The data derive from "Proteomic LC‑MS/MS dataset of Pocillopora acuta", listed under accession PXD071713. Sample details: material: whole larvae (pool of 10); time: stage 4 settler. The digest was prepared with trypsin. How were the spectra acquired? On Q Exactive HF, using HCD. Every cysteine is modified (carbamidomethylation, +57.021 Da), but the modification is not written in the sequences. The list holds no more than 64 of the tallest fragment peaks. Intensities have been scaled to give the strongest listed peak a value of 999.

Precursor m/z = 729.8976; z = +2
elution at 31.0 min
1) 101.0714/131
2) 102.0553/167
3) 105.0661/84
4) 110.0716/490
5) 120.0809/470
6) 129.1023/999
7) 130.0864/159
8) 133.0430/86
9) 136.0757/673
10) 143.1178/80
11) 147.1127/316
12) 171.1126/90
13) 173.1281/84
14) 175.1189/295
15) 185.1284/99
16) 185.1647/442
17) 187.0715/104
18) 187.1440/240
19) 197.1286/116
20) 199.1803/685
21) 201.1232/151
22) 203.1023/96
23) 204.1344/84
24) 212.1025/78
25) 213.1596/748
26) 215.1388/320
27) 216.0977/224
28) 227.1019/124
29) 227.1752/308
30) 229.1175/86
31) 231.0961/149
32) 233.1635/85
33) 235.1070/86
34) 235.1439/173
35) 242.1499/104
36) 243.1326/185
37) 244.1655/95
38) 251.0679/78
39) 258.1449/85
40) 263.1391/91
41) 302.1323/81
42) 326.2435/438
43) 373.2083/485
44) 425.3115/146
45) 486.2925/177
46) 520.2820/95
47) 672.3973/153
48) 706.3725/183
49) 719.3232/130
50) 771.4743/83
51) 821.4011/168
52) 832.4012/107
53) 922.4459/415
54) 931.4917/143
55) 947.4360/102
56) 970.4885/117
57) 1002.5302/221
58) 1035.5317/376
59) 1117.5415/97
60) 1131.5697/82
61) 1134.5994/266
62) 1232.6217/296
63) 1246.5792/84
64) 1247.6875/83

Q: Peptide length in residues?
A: The peptide has 13 residues.

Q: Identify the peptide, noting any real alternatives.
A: IITEACVSVLPEK
Match confidence: 99%

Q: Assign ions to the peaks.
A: 102.0553 [imm. E]; 129.1023 [y1-H2O]; 130.0864 [y1-NH3]; 133.0430 [imm. C(cam)]; 147.1127 [y1]; 199.1803 [a2]; 227.1752 [b2]; 258.1449 [y2-H2O]; 302.1323 [int(TEA)]; 373.2083 [y3]; 486.2925 [y4]; 672.3973 [y6]; 931.4917 [y8]; 1002.5302 [y9]; 1131.5697 [y10]; 1232.6217 [y11]
Further peaks fit a co-eluting peptide: VLIVITDGAQTTTK [z=2] - 213.1596 [b2]; 326.2435 [b3]; 425.3115 [b4]; 706.3725 [y7]; 821.4011 [y8]; 922.4459 [y9]; 1035.5317 [y10]; 1134.5994 [y11]; 1247.6875 [y12]